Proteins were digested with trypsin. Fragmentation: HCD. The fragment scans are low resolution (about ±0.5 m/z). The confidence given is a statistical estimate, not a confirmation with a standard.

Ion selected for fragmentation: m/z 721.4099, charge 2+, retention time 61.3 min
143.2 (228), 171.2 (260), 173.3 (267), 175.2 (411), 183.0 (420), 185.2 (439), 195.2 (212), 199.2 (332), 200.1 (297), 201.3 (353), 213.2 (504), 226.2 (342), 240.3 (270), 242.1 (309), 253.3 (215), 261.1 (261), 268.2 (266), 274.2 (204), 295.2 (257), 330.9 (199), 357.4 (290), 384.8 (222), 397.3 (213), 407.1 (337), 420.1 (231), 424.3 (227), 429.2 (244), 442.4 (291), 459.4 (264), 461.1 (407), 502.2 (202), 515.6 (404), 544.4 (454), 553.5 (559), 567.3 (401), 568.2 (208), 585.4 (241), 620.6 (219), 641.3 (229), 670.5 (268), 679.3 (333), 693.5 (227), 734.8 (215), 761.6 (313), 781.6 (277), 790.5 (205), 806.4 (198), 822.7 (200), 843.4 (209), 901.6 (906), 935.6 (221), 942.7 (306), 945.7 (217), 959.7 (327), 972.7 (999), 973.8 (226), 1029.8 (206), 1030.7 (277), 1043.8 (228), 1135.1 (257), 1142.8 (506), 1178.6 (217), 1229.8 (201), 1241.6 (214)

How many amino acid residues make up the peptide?
Its length is 15 residues.

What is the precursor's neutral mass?
It is 1440.805 Da, since (m/z − 1.00728) × 2 gives that value.

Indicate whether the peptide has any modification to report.
No, none to report.

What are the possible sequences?
1) VTVGLAGTQAAANLR (almost certain)

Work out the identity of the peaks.
173.3 a2
175.2 y1
201.3 b2
357.4 b4
442.4 a5
544.4 y5
901.6 y9
972.7 y10
973.8 y10 iso1
1142.8 y12

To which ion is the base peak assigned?
The m/z 972.7 peak is y10, meaning the last 10 residues (AGTQAAANLR), charge 1+.

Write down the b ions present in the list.
b2 and b4.

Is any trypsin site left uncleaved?
No site was missed.

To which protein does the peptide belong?
histidine kinase (DR_1829, Q9RTD6), residues 433 to 447.